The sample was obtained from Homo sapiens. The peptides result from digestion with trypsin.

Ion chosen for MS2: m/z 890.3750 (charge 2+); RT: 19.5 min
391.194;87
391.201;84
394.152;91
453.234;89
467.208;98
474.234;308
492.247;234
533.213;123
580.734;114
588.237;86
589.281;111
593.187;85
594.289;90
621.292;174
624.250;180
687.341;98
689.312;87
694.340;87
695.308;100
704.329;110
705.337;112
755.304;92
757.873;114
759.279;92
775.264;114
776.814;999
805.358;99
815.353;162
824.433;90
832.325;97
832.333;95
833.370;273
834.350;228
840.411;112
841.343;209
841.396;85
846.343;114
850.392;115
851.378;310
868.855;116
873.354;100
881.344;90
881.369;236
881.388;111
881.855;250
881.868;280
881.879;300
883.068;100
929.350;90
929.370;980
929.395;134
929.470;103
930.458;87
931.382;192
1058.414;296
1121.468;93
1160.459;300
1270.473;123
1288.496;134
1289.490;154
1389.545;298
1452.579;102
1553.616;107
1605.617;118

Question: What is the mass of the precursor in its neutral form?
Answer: From (m/z − 1.00728) × 2 we get 1778.735 Da.

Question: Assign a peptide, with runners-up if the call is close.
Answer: VQYTETEPY[Phospho]HNYR (fairly high)

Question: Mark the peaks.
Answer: {"391.19": "b3", "474.23": "b4-H2O", "492.25": "b4", "589.28": "y4", "621.29": "b5", "704.33": "b6-H2O", "776.81": "y11 2+", "832.33": "y5", "833.37": "b7-H2O", "834.35": "b7-NH3", "841.40": "p-H3PO4 2+", "851.38": "b7", "881.37": "p-H2O 2+", "881.86": "p-NH3 2+", "881.87": "p-H2O 2+ iso1", "929.37": "y6", "1058.41": "y7", "1270.47": "y9-H2O", "1288.50": "y9", "1289.49": "y9 iso1", "1389.55": "y10", "1605.62": "b12"}

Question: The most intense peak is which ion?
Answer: m/z 776.814 is labelled y11 2+, which refers to the last 11 residues (YTETEPYHNYR), charge 2+.